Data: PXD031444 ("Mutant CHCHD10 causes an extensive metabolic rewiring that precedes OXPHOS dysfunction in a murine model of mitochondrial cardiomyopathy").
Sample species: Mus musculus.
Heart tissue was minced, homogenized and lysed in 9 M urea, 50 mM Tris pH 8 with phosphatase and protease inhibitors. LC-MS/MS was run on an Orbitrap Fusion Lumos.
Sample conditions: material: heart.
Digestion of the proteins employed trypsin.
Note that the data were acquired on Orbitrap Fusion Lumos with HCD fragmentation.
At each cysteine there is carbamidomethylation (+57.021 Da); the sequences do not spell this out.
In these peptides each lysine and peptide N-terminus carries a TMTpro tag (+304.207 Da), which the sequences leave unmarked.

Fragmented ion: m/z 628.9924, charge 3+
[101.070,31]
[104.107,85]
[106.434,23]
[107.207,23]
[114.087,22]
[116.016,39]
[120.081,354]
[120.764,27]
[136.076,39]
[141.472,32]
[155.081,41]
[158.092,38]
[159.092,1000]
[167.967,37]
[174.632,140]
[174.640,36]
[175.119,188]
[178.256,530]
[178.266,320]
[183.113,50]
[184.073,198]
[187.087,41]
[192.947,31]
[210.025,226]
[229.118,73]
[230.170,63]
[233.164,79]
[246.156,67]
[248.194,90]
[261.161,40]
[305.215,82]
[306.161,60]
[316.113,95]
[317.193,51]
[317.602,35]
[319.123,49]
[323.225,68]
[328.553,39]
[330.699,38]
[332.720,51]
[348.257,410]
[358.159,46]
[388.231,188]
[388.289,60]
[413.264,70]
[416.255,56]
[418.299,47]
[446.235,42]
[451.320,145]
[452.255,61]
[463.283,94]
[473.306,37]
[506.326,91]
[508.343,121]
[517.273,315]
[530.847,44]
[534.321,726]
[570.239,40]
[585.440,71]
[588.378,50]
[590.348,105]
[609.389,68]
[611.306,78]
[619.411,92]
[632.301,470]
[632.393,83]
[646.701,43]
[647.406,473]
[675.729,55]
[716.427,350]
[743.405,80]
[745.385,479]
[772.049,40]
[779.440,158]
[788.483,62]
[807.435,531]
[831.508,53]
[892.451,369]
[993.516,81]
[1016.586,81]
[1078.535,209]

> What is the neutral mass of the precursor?
First m/z − 1.00728, then × 3: 1883.955 Da.

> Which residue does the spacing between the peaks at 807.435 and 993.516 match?
They sit 186.081 apart, and that matches tryptophan (W) (residue mass 186.079).

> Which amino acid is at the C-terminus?
R (arginine).

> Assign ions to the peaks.
120.08 is imm F, 158.09 is y1-NH3, 159.09 is imm W, 175.12 is y1, 229.12 is int(LD), 233.16 is int(FL-CO), 246.16 is y2, 261.16 is int(FL), 305.22 is cleaved tag, 316.11 is int(DEA), 317.19 is y3, 358.16 is int(LDE), 388.23 is y4, 463.28 is b2, 506.33 is a3, 517.27 is y5, 534.32 is b3, 619.41 is a4, 632.30 is y6, 647.41 is b4, 745.39 is y7, 779.44 is a5, 807.44 is b5, 892.45 is y8, 993.52 is b6, 1078.54 is y9

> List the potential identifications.
TGALCWFLDEAAAR, 0.99